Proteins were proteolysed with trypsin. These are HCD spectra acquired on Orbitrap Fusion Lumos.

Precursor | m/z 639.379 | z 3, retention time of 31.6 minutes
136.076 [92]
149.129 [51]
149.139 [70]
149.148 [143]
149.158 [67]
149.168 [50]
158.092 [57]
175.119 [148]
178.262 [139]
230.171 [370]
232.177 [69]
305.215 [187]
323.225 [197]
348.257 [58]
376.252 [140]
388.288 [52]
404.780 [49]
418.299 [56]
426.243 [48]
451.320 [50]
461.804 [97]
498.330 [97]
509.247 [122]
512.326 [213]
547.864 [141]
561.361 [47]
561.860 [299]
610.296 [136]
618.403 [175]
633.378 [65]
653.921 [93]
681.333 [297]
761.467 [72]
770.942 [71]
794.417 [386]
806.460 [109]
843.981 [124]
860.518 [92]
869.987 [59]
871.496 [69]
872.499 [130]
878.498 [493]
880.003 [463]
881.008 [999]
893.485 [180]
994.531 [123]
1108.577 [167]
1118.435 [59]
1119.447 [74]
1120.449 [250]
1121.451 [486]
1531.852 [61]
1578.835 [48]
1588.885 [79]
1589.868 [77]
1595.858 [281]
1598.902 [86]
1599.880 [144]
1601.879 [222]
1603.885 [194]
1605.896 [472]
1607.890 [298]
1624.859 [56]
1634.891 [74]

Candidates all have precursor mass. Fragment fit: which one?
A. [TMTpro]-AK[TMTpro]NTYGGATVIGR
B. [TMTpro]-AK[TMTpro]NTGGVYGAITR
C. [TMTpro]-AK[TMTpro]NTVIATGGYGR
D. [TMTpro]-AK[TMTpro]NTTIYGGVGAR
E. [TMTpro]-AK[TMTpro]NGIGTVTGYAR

(C)

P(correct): 99%
Peaks accounted for: 175.119: y_1, 509.247: y_5, 610.296: y_6, 681.333: y_7, 794.417: y_8, 893.485: y_9, 994.531: y_10, 1108.577: y_11, 770.942: y_12++, 376.252: b_1, 404.780: b_2++, 461.804: b_3++, 512.326: b_4++, 561.860: b_5++, 618.403: b_6++, 653.921: b_7++, 761.467: b_10++, 158.092: y_1-NH3, 348.257: a_1, 633.378: prec-H2O+++, 136.076: imm(Y), 305.215: whole tag